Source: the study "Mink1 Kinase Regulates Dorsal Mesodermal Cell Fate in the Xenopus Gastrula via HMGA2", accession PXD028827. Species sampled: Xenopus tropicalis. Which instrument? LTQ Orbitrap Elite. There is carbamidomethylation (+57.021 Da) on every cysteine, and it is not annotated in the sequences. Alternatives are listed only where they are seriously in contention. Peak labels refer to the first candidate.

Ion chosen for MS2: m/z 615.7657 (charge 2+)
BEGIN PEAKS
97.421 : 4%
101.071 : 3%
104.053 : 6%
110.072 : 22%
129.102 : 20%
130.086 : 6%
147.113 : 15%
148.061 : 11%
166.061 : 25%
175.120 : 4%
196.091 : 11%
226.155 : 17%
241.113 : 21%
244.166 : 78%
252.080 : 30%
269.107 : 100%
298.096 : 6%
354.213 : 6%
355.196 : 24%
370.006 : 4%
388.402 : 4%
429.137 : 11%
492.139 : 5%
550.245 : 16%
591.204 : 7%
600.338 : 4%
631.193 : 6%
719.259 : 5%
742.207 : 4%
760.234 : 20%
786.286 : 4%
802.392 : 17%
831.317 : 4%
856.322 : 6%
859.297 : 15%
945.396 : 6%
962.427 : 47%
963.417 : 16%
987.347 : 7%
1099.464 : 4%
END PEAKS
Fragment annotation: imm(Q) (101.071) | imm(M) (104.053) | imm(H) (110.072) | y1-H2O+ (129.102) | y1-NH3+ (130.086) | y1+ (147.113) | y2-H2O+ (226.155) | a2+ (241.113) | y2+ (244.166) | b2+ (269.107) | HC internal (298.096) | y3-H2O+ (354.213) | y3-NH3+ (355.196) | b3+ (429.137) | CSDE internal (492.139) | y9++ (550.245) | y5+ (600.338) | b5+ (631.193) | b6+ (760.234) | y7+ (802.392) | a7+ (831.317) | b7+ (859.297) | y8-NH3+ (945.396) | y8+ (962.427) | y8+ M+1 (963.417) | b8+ (987.347) | y9+ (1099.464)
Proposed sequence: MHCSDEVQPK [99%]
Modified residues: only the fixed ones | Monoisotopic mass: 1229.5169 Da | Share of listed intensity explained: 81% | Cleavages seen: 8 of 9